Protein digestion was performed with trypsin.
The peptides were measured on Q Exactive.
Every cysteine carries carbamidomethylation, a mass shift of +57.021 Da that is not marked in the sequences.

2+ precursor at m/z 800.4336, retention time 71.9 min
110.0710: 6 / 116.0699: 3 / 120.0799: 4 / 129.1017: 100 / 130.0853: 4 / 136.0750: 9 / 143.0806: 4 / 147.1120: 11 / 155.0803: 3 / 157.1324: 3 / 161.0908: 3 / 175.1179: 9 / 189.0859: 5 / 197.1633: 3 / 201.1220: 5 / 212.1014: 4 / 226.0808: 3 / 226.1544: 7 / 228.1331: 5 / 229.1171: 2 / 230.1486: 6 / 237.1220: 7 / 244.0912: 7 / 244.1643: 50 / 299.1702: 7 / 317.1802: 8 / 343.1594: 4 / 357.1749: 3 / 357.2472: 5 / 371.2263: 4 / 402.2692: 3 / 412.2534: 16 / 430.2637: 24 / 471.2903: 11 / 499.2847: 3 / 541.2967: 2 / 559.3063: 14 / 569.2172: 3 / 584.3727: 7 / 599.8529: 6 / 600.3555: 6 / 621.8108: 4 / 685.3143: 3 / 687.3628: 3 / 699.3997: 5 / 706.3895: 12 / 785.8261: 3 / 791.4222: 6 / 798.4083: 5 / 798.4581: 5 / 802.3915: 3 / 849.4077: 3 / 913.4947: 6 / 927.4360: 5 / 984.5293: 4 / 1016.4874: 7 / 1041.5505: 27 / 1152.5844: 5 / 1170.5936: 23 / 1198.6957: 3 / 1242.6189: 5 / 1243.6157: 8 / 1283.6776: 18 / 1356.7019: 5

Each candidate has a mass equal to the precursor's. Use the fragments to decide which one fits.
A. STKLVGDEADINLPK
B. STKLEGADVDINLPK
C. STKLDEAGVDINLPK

Option B.

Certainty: almost certain
Ions assigned:
- 147.1120: y1
- 244.1643: y2
- 357.2472: y3
- 471.2903: y4
- 584.3727: y5
- 699.3997: y6
- 913.4947: y8
- 984.5293: y9
- 1041.5505: y10
- 1170.5936: y11
- 1283.6776: y12
- 706.3895: y13 2+
- 189.0859: b2
- 317.1802: b3
- 430.2637: b4
- 559.3063: b5
- 687.3628: b7
- 802.3915: b8
- 1016.4874: b10
- 1243.6157: b12
- 1356.7019: b13
- 129.1017: y1-H2O
- 130.0853: y1-NH3
- 226.1544: y2-H2O
- 1152.5844: y11-H2O
- 299.1702: b3-H2O
- 412.2534: b4-H2O
- 541.2967: b5-H2O
- 161.0908: a2
- 402.2692: a4
- 791.4222: precursor-H2O 2+
- 201.1220: DI-CO internal
- 228.1331: IN internal
- 229.1171: DI internal
- 230.1486: TK internal
- 244.0912: GAD internal
- 343.1594: DIN internal
- 371.2263: KLE internal